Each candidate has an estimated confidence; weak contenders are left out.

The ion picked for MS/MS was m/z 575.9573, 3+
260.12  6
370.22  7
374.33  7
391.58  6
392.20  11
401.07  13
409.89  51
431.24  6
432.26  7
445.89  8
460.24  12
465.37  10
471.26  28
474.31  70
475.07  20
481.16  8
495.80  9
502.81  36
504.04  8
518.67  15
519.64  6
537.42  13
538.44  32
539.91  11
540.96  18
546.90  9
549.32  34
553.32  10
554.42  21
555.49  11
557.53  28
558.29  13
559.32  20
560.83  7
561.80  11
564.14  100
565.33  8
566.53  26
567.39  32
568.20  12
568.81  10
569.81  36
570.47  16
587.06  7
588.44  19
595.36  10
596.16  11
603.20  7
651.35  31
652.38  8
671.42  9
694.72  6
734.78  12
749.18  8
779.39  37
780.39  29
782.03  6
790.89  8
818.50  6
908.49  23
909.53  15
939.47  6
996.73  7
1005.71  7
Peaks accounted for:
474.31: b8 2+
409.89: b7 2+
779.39: y7
502.81: b9 2+
569.81: y10 2+
538.44: b10 2+
651.35: y5
908.49: y8
588.44: b5
909.53: y8 13C
537.42: y4
595.36: b11 2+
465.37: b8-H2O 2+
671.42: b6-H2O
652.38: y5 13C
370.22: b3-H2O
374.33: y3
560.83: y10-H2O 2+
260.12: y2
818.50: b7
First choice: HIHLSTEEGANYNLK
Confidence in the match: almost certain
Modified residues: none
Chemical formula: C75H116N22O25
Explained intensity: 40%
Observed mass: 1724.850 Da

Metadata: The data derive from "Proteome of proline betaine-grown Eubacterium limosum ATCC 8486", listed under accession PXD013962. The biological source of the sample is Eubacterium limosum. Enzyme used for proteolysis: trypsin. The spectra were recorded on Orbitrap Fusion. MS2 resolution: low (0.5 m/z tolerance).